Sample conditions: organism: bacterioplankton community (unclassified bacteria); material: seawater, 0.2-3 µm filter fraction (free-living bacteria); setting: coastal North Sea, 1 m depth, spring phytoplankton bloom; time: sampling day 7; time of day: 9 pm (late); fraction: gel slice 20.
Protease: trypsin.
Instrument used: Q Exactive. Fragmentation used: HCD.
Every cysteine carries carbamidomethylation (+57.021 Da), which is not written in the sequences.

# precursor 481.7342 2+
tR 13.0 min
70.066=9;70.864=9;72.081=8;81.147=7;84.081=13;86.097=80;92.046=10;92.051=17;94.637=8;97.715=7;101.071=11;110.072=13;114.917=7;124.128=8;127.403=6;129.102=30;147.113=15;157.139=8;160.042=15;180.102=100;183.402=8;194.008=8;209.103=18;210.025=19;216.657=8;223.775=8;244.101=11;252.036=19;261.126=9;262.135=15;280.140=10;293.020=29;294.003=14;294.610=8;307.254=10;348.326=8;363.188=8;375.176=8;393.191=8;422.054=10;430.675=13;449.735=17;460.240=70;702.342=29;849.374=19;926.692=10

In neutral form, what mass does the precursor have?
First m/z − 1.00728, then × 2: 961.454 Da.

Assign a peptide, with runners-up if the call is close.
LM(+15.99)NQPTDK
Chance of being right: 99%

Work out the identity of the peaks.
70.066 immonium P, 84.081 immonium K-NH3, 86.097 immonium L/I, 101.071 immonium Q, 129.102 y1-H2O, 147.113 y1, 261.126 b2, 262.135 y2, 363.188 y3, 375.176 b3, 449.735 precursor-CH4SO(2+), 460.240 y4, 702.342 y6, 849.374 y7